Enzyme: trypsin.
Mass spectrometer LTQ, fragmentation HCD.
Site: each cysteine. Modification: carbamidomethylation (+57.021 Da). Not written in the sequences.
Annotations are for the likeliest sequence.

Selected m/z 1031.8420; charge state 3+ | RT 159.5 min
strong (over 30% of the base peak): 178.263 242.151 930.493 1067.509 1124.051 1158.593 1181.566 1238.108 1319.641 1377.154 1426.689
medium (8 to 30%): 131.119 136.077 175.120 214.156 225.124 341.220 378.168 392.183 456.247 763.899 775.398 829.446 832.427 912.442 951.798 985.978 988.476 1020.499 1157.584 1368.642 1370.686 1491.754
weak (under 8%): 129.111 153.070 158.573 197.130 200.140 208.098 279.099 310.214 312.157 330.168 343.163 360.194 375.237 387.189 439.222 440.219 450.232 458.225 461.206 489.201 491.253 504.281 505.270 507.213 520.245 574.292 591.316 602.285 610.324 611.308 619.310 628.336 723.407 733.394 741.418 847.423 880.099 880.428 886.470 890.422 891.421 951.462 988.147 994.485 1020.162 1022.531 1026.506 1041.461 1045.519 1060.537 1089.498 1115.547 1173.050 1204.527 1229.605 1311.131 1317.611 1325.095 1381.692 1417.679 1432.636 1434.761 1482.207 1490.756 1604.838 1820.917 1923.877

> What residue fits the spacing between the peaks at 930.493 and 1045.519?
Gap: 115.026 | Match: aspartate (D) | Residue mass: 115.027

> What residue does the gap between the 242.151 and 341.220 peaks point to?
Between the peaks lies a gap of 99.069, matching valine (V), for which the residue mass is 99.068.

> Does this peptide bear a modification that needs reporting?
No reportable modification.

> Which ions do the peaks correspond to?
  175.120 y1 +R
  375.237 y3 +TV
  504.281 y4 +E
  829.446 y7 +PVE
  930.493 y8 +T
  1045.519 y9 +D
  1370.686 y12 +PDI
  763.899 y13 2+ +R
  832.427 y14 2+ +H
  912.442 y15 2+ +C
  985.978 y16 2+ +F
  1067.509 y17 2+ +Y
  1124.051 y18 2+ +L
  1238.108 y20 2+ +LD
  1319.641 y21 2+ +Y
  1377.154 y22 2+ +D
  1426.689 y23 2+ +V
  951.462 y23 3+
  242.151 b2 +LQ
  341.220 b3 +V
  456.247 b4 +D
  619.310 b5 +Y
  847.423 b7 +LD
  1181.566 b19 2+
  1115.547 y18-NH3 2+
  1229.605 y20-NH3 2+
  1311.131 y21-NH3 2+
  1368.642 y22-NH3 2+
  1417.679 y23-H2O 2+
  1482.207 y24-NH3 2+
  225.124 b2-NH3
  439.222 b4-NH3
  602.285 b5-NH3
  1173.050 b19-NH3 2+
  214.156 a2
  591.316 a5
  197.130 internal-PV
  279.099 internal-DY
  312.157 internal-IDT-H2O
  330.168 internal-IDT
  343.163 internal-QVD
  378.168 internal-VDY
  392.183 internal-DYL
  491.253 internal-VDYL
  505.270 internal-YLDL
  507.213 internal-DYLD
  136.077 imm. Y
  951.798 y23 3+ iso1

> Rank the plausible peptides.
LQVDYLDLYFCHRPDIDTPVEETVR - 99%